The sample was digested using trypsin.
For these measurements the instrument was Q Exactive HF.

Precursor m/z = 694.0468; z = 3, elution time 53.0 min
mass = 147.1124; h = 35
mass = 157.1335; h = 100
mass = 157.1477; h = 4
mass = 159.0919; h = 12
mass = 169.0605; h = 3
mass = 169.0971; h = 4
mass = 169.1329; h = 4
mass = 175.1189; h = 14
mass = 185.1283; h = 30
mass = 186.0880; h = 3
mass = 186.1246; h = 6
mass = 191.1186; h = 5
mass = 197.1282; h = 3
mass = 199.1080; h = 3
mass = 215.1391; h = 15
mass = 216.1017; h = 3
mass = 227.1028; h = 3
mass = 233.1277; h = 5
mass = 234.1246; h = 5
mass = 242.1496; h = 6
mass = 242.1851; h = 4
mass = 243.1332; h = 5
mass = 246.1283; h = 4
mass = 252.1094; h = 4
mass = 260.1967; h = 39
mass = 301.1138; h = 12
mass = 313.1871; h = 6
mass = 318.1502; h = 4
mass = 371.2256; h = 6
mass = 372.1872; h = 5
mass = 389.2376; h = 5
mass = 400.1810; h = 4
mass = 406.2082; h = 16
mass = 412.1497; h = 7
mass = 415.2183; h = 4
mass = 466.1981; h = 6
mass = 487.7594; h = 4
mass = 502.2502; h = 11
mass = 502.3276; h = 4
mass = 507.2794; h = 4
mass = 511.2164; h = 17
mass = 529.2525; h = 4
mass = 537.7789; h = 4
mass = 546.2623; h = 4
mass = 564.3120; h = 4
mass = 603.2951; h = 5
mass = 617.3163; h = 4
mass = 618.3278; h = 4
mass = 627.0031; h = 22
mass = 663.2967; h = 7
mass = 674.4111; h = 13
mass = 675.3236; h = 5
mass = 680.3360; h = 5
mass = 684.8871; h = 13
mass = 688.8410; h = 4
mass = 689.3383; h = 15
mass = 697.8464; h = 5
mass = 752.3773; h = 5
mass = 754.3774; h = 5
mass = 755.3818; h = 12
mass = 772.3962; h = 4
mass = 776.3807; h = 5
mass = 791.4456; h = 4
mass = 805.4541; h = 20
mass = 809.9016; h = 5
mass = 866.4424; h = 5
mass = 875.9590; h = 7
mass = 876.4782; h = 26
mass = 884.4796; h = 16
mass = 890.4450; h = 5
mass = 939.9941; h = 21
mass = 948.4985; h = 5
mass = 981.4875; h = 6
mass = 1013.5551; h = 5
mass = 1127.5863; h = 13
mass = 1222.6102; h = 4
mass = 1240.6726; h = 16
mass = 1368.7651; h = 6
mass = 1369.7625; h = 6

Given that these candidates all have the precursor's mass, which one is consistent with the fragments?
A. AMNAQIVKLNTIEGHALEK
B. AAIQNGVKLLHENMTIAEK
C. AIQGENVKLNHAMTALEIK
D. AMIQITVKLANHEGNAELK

It's C: AIQGENVKLNHAMTALEIK. Matching the b and y ions to the spectrum gives 2 for A, 1 for B, 19 for C and 3 for D.

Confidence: 99%
Identified fragments: {"147.1124": "y1", "157.1335": "a2", "185.1283": "b2", "186.0880": "int(QG)", "215.1391": "int(LE-CO)", "242.1496": "int(IQ)", "242.1851": "y2-H2O", "243.1332": "int(LE)", "252.1094": "int(NH)", "260.1967": "y2", "301.1138": "int(GEN)", "313.1871": "b3", "371.2256": "y3-H2O", "389.2376": "y3", "400.1810": "int(GENV)", "415.2183": "int(TALE)", "502.3276": "y4", "507.2794": "y9++", "674.4111": "y6", "684.8871": "y12++", "754.3774": "b14++", "791.4456": "y14++", "805.4541": "y7", "875.9590": "y16-NH3++", "876.4782": "y8", "884.4796": "y16++", "939.9941": "y17-NH3++", "948.4985": "y17++", "1013.5551": "y9", "1127.5863": "y10", "1240.6726": "y11", "1368.7651": "y12", "1369.7625": "y12 M+1"}